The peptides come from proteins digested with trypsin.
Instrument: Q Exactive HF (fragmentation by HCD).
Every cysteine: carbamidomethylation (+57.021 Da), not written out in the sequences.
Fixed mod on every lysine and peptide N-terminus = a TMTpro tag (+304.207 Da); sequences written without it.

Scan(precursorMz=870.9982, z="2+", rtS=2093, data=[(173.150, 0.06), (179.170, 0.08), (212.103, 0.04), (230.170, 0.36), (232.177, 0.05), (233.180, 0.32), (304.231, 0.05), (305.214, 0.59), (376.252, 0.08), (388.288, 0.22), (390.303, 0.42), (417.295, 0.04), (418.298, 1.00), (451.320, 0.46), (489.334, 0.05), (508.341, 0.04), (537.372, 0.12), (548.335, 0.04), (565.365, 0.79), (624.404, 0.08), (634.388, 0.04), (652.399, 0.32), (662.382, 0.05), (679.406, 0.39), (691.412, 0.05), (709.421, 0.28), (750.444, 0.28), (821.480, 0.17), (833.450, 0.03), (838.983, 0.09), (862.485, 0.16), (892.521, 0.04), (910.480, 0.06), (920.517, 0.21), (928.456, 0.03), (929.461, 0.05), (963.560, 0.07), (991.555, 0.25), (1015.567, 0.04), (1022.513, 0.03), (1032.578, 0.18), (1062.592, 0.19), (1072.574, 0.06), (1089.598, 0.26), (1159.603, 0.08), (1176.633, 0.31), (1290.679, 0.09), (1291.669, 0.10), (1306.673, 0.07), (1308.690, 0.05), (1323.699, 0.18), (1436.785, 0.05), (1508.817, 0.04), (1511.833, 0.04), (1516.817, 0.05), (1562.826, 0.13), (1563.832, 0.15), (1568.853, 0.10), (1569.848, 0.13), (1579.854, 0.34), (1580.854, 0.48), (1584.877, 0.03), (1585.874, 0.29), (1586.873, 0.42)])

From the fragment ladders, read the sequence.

Converting the precursor at m/z 870.9982 (2+) to neutral mass gives 1739.982 Da.

y ions, from the C-terminus, starting at water plus a proton (19.018):
y1 451.320: +432.302 = K(+304.21)
y3 679.406: +228.086 = possibly M + P, or N + N (order not shown)
y4 750.444: +71.038 = A
y5 821.480: +71.036 = A
y7 1032.578: +211.098 = possibly N + P (order not shown)
y8 1089.598: +57.020 = G
y10 1323.699: +234.101 = possibly A + Y, or F + S, or H + P (order not shown)
Mass difference, last y ion to MH+: 417.29 = L/I with the terminal +304.21

Stepping through the b ions from the N-terminus, beginning from a proton (1.007):
b1 418.298: +417.291 = L/I with the terminal +304.21
b2 565.365: +147.067 = F
b3 652.399: +87.034 = S
b4 709.421: +57.022 = G
b6 920.517: +211.096 = possibly N + P (order not shown)
b7 991.555: +71.038 = A
b8 1062.592: +71.037 = A
b9 1176.633: +114.041 = N
b10 1290.679: +114.046 = N
Step from the final b ion to the whole peptide (MH+ - H2O): 432.30 = K(+304.21)

Sequence with mass gaps: LFSG<gap 211.096>AANNK. L = Leu or Ile.

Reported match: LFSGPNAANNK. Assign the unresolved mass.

- PN: calculated 211.096, observed 211.096
Total: 1739.982 Da calculated, 1739.982 Da from the precursor.

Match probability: 99%
Assigned peaks: b1+ (418.30) | b2+ (565.37) | tag ion (305.21) | y1+ (451.32) | a1+ (390.30) | y3+ (679.41) | b3+ (652.40) | b9+ (1176.63) | b4+ (709.42) | y4+ (750.44) | y8+ (1089.60) | b7+ (991.56) | b6+ (920.52) | b8+ (1062.59) | y7+ (1032.58) | y10+ (1323.70) | y5+ (821.48) | p-NH3++ (862.49) | a2+ (537.37) | b10+ (1290.68) | a3+ (624.40) | b9-NH3+ (1159.60) | a7+ (963.56) | y10-NH3+ (1306.67) | y8-NH3+ (1072.57) | y3-NH3+ (662.38) | b4-H2O+ (691.41) | b3-H2O+ (634.39) | y2-NH3+ (548.34) | a6+ (892.52) | internal PN (212.10)